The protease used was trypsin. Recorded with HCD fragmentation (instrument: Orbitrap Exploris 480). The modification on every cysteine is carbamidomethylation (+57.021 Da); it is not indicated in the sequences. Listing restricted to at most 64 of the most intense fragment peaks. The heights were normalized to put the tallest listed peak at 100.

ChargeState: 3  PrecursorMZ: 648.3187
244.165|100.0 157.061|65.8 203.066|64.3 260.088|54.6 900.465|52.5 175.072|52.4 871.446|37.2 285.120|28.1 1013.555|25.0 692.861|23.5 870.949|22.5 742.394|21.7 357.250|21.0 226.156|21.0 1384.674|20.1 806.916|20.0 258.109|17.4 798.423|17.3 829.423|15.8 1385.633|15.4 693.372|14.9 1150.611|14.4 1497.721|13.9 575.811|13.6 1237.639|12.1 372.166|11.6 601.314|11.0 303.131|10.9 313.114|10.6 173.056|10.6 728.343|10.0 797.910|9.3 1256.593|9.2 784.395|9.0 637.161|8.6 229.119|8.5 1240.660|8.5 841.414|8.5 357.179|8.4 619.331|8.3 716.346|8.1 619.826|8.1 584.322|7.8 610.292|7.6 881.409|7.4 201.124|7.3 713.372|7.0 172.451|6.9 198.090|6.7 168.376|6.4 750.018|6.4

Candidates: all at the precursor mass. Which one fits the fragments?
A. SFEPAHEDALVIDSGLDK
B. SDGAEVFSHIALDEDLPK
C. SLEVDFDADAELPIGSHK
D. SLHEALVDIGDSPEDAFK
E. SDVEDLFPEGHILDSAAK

Answer B: SDGAEVFSHIALDEDLPK.

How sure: 99%
Fragment matches: 244.17 (y2), 203.07 (b2), 260.09 (b3), 900.47 (y8), 175.07 (a2), 871.45 (y16²⁺ iso1), 1013.56 (y9), 692.86 (y12²⁺), 870.95 (y16²⁺), 742.39 (y13²⁺), 357.25 (y3), 226.16 (y2-H2O), 806.92 (y14²⁺), 258.11 (int GAE), 829.42 (y7), 1150.61 (y10), 575.81 (y10²⁺), 1237.64 (y11), 372.17 (int FSH), 601.31 (y5), 313.11 (b4-H2O), 173.06 (int DG), 797.91 (y14-H2O²⁺), 229.12 (int EV), 357.18 (int GAEV), 619.33 (y11²⁺), 716.35 (y6), 201.12 (int EV-CO)